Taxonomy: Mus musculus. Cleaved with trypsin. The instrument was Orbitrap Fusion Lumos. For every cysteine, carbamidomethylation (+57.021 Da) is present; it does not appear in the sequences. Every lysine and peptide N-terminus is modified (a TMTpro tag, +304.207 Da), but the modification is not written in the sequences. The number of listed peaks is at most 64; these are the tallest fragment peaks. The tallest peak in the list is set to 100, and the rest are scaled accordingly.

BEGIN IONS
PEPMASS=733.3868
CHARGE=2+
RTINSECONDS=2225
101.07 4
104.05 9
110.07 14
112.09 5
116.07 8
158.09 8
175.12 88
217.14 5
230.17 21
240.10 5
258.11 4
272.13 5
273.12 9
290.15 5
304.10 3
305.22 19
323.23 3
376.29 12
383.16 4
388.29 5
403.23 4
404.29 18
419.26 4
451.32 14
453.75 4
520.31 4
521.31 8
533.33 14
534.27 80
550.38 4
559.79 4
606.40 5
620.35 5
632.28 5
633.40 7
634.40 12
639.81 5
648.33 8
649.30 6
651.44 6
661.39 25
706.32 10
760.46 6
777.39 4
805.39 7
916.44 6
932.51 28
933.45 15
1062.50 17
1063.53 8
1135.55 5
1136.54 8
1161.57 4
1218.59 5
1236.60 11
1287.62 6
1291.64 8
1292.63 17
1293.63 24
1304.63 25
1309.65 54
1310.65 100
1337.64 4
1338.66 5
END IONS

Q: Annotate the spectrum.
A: 101.07 is imm Q, 104.05 is imm M, 112.09 is imm R-NH3, 158.09 is y1-NH3, 175.12 is y1, 240.10 is int(EQ-H2O), 258.11 is int(EQ), 272.13 is int(VGD), 273.12 is y2-NH3, 290.15 is y2, 304.10 is int(GDM), 305.22 is tag ion, 376.29 is a1, 403.23 is y3, 404.29 is b1, 533.33 is b2, 534.27 is y4, 632.28 is y5-NH3, 649.30 is y5, 661.39 is b3, 706.32 is y6, 760.46 is b4, 805.39 is y7, 932.51 is b6, 933.45 is y8, 1062.50 is y9

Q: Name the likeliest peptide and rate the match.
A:
#1 VEQVGDMIDR	almost certain

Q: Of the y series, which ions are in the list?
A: y1, y2, y3, y4, y5, y6, y7, y8 and y9.

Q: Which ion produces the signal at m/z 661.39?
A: m/z: 661.39 | Ion: b3 | Description: the first 3 residues (VEQ), charge 1+